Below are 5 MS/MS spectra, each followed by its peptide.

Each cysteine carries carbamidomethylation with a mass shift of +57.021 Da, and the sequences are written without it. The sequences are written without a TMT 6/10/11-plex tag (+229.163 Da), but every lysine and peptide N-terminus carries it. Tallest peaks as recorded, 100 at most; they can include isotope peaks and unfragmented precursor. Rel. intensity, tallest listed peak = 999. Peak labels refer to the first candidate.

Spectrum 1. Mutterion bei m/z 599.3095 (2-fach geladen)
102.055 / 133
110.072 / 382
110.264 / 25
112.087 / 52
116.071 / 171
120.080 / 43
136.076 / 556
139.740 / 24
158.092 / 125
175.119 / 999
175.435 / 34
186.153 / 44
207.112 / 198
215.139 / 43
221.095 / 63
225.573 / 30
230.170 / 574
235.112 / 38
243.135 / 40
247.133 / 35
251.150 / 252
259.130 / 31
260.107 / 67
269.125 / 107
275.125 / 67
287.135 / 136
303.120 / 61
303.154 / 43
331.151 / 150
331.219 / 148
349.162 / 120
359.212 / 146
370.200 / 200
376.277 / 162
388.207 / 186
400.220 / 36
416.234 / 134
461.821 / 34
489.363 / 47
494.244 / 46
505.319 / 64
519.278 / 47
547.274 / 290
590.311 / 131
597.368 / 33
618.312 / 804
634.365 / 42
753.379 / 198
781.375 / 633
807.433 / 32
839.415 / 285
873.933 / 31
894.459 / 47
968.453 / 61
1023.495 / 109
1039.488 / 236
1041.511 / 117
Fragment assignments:
y1: 175.12
y7: 839.42
b1: 359.21
b2: 416.23
b3: 547.27
b4: 618.31
b5: 781.38
b6: 894.46
b7: 1023.50
y1-NH3: 158.09
y2-NH3: 287.14
y3-NH3: 400.22
a1: 331.22
a3: 519.28
a5: 753.38
int. IE-CO: 215.14
int. IE: 243.14
int. GMA: 260.11
immonium E: 102.06
immonium R-NH3: 112.09
immonium Y: 136.08
cleaved tag: 230.17
Rank 1: EGMAYIER (0.99)
Modifications: only the fixed ones; Observed mass: 1196.604 Da; Residues the ladder does not order: none

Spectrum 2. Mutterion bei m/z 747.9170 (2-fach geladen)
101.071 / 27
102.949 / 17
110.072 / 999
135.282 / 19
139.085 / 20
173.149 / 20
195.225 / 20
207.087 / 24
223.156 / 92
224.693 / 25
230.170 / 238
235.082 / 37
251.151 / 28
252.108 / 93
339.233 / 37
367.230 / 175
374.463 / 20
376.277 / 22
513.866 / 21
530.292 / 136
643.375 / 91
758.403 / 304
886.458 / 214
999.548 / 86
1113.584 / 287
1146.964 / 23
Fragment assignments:
b1: 367.23
b2: 530.29
b3: 643.38
b4: 758.40
b5: 886.46
b6: 999.55
b7: 1113.58
a1: 339.23
int. HI-CO: 223.16
int. HI: 251.15
int. NH: 252.11
immonium Q: 101.07
immonium H: 110.07
cleaved tag: 230.17
Rank 1: HYLDQLNHIL (0.99)
Modifications: only the fixed ones; Observed mass: 1493.819 Da; Residues the ladder does not order: H8-L10

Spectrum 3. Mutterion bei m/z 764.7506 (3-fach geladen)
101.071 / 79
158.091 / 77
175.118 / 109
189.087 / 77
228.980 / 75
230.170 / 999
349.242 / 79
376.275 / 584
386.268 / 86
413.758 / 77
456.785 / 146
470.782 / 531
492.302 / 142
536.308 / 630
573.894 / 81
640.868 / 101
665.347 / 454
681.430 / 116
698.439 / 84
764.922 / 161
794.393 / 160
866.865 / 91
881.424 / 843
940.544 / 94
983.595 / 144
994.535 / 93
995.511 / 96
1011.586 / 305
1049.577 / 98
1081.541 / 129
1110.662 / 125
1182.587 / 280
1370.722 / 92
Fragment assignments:
y1: 376.28
y2: 536.31
y3: 665.35
y4: 794.39
y5: 881.42
y7: 1081.54
y8: 1182.59
b1: 386.27
b4: 698.44
b5++: 413.76
b6: 940.54
b6++: 470.78
b7: 1011.59
b8: 1110.66
b4-NH3: 681.43
b10-H2O++: 640.87
a7: 983.60
int. TS: 189.09
immonium Q: 101.07
cleaved tag: 230.17
Rank 1: RLAQQNAVTSLSEECK (0.99)
Modifications: only the fixed ones; Species: Homo sapiens; Observed mass: 2291.230 Da; Residues the ladder does not order: L2-Q4, S10-L11

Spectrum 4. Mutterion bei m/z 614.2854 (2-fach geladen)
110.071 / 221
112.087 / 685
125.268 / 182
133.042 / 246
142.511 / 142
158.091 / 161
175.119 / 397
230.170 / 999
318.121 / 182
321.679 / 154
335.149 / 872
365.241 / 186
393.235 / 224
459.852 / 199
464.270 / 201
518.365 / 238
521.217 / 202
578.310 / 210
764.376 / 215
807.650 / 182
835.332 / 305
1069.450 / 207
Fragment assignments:
y1: 175.12
y2: 335.15
y4: 521.22
y7: 835.33
b1: 393.24
b2: 464.27
b3: 578.31
b5: 764.38
y1-NH3: 158.09
y2-NH3: 318.12
a1: 365.24
immonium R-NH3: 112.09
immonium C(cam): 133.04
cleaved tag: 230.17
Rank 1: YANEGECR (0.99)
Modifications: only the fixed ones; Species: Homo sapiens; Observed mass: 1226.556 Da; Residues the ladder does not order: none

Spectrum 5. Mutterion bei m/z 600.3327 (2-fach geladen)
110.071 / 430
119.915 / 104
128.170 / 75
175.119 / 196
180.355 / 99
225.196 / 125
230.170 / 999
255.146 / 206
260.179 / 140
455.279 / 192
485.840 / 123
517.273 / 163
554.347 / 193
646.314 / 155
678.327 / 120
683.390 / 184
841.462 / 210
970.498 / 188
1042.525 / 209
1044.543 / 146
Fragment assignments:
y1: 175.12
y5: 517.27
y6: 646.31
b2: 455.28
b3: 554.35
b4: 683.39
b6: 841.46
y2-NH3: 255.15
cleaved tag: 230.17
Rank 1: PQVEASSPR (0.99)
Modifications: only the fixed ones; Species: Homo sapiens; Observed mass: 1198.651 Da; Residues the ladder does not order: P1-Q2, A5-S6, S7-P8

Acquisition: The origin of the sample is Homo sapiens. The protease used was trypsin.